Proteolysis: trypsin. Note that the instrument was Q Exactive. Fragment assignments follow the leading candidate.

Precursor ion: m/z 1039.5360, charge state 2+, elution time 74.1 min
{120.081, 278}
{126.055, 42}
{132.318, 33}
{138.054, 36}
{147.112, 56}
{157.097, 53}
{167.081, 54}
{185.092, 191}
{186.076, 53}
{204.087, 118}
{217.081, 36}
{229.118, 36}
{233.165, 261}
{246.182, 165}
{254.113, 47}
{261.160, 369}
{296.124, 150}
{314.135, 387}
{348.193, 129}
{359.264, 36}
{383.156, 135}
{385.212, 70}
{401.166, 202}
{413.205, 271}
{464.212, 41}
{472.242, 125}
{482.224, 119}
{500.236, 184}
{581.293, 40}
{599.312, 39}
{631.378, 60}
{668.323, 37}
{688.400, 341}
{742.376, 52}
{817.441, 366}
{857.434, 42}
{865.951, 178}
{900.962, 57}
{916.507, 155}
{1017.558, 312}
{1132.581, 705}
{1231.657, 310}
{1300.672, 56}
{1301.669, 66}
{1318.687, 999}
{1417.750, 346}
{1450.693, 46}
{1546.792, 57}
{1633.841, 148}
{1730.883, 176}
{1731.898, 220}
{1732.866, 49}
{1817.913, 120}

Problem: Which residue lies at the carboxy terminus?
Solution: Lysine, symbol K.

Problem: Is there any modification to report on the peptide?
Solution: No, nothing to report.

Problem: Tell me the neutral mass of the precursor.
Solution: That works out to 2077.057 Da: (m/z − 1.00728) × 2.

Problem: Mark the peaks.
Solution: y_1 +K = 147.112, y_2 +V = 246.182, y_3 +I = 359.264, y_6 +GNT = 631.378, y_7 +G = 688.400, y_8 +E = 817.441, y_9 +V = 916.507, y_10 +T = 1017.558, y_11 +D = 1132.581, y_12 +V = 1231.657, y_13 +S = 1318.687, y_14 +V = 1417.750, y_15 +E = 1546.792, y_16 +S = 1633.841, y_17 +P = 1730.883, y_17 2+ = 865.951, y_18 +S = 1817.913, b_2 +FL = 261.160, b_3 +S = 348.193, y_13-H2O = 1300.672, y_13-NH3 = 1301.669, y_17-NH3 2+ = 857.434, y_18-NH3 2+ = 900.962, b_7-H2O = 742.376, a_2 = 233.165, int(SP-CO) = 157.097, int(SP-H2O) = 167.081, int(SP) = 185.092, int(SE) = 217.081, int(EV) = 229.118, int(PSE-H2O) = 296.124, int(PSE) = 314.135, int(LSPS) = 385.212, int(SPSE) = 401.166, int(PSEV) = 413.205, int(PSEVS) = 500.236, immonium F = 120.081, y_17 iso1 = 1731.898

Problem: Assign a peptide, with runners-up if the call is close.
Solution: FLSPSEVSVDTVEGGNTIVK
Posterior probability: 0.99
Could also be: nothing close

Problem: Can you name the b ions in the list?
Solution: b2 and b3.

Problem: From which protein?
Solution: Dihydrolipoyl dehydrogenase (LOC544237, Q8GT30), residues 150 to 169.

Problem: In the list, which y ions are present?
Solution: y1, y2, y3, y6, y7, y8, y9, y10, y11, y12, y13, y14, y15, y16, y17 and y18.

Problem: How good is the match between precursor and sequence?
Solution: The expected m/z is 1039.5362, making the error -0.2 ppm.